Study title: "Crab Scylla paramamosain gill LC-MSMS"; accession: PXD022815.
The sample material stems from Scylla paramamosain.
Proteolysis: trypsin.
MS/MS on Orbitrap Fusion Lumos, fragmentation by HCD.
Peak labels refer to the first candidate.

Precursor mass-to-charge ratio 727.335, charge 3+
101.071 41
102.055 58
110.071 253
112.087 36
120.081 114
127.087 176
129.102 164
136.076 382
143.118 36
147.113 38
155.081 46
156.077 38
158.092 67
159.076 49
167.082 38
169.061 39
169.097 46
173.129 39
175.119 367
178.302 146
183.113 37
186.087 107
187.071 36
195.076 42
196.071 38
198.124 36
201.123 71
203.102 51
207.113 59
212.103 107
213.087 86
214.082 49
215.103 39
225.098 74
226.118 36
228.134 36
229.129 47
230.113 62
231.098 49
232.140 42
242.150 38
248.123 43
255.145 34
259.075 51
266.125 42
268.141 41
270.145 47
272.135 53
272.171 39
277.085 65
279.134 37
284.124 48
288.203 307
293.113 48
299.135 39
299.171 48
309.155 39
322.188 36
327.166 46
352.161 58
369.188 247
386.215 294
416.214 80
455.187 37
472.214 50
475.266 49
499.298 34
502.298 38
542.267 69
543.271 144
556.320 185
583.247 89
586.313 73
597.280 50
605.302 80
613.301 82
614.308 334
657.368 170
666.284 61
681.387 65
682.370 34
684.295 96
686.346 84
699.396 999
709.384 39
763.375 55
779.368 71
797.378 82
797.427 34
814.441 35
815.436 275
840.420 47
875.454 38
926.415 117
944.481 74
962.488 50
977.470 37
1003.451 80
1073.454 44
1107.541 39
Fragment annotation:
* 175.119 = y1 +R
* 386.215 = y3 +PN
* 499.298 = y4 +I
* 556.320 = y5 +G
* 657.368 = y6 +T
* 815.436 = y8 +SA
* 944.481 = y9 +E
* 1107.541 = y10 +Y
* 231.098 = b2 +TE
* 455.187 = b4 +SH
* 583.247 = b5 +Q
* 684.295 = b6 +T
* 797.378 = b7 +L
* 926.415 = b8 +E
* 1073.454 = b9 +M(+15.99)
* 1003.451 = b18++
* 158.092 = y1-NH3
* 272.135 = y2-NH3
* 369.188 = y3-NH3
* 797.427 = y8-H2O
* 213.087 = b2-H2O
* 666.284 = b6-H2O
* 779.368 = b7-H2O
* 203.102 = a2
* 212.103 = ATG-H2O internal
* 230.113 = ATG internal
* 101.071 = immonium Q
* 102.055 = immonium E
* 110.071 = immonium H
* 112.087 = immonium R-NH3
* 136.076 = immonium Y
Ranked matches:
  TESHQTLEM(+15.99)YESATGIPNR: very high
Cleavages seen: 14 of 18
Neutral mass: 2178.983 Da
Specificity: one end was not made by the enzyme
Order not shown by the fragments: T1-E2, S3-H4, S12-A13, P17-N18